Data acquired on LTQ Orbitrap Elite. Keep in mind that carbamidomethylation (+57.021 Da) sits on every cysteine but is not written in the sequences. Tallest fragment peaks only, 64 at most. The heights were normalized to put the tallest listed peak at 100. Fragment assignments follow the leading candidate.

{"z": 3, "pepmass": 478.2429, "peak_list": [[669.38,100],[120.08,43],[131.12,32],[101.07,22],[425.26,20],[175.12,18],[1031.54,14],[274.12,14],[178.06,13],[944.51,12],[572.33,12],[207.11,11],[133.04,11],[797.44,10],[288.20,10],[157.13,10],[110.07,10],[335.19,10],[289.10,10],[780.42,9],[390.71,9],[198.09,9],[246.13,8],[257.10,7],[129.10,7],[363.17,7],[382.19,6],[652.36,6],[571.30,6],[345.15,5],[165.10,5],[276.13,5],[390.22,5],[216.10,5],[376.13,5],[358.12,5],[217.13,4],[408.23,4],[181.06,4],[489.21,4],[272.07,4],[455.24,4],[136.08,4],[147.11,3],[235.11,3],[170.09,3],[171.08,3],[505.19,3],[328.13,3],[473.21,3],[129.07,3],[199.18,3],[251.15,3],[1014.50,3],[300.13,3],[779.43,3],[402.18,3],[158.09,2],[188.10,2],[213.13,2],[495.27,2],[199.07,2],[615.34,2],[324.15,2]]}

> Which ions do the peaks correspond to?
imm. Q 101.07, imm. H 110.07, imm. F 120.08, imm. C(cam) 133.04, y1-NH3 158.09, y1 175.12, internal QS-CO 188.10, internal QS-H2O 198.09, internal SF-CO 207.11, y3++ 213.13, internal QS 216.10, internal SF 235.11, a2 246.13, internal HI 251.15, b2 274.12, internal FQ 276.13, y2 288.20, internal CQ 289.10, y5++ 335.19, internal QSF-H2O 345.15, internal CQS-H2O 358.12, internal QSF 363.17, internal CQS 376.13, internal PFH 382.19, y6-NH3++ 390.71, b3 402.18, y3-NH3 408.23, y3 425.26, b4 489.21, internal PFHI 495.27, y9-H2O++ 571.30, y4 572.33, y5-NH3 652.36, y5 669.38, y6-NH3 780.42, y6 797.44, y7 944.51, y8-NH3 1014.50, y8 1031.54

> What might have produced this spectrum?
1. LCQSFQPFHIR (confidence 99%)

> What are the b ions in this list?
b2, b3 and b4.

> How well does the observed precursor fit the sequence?
Theoretical m/z = 478.2433, thus error = -0.9 ppm.

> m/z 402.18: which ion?
m/z 402.18 is assigned as b3, that is, the first 3 residues (LCQ), charge 1+.

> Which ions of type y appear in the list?
y1, y2, y3, y4, y5, y6, y7 and y8.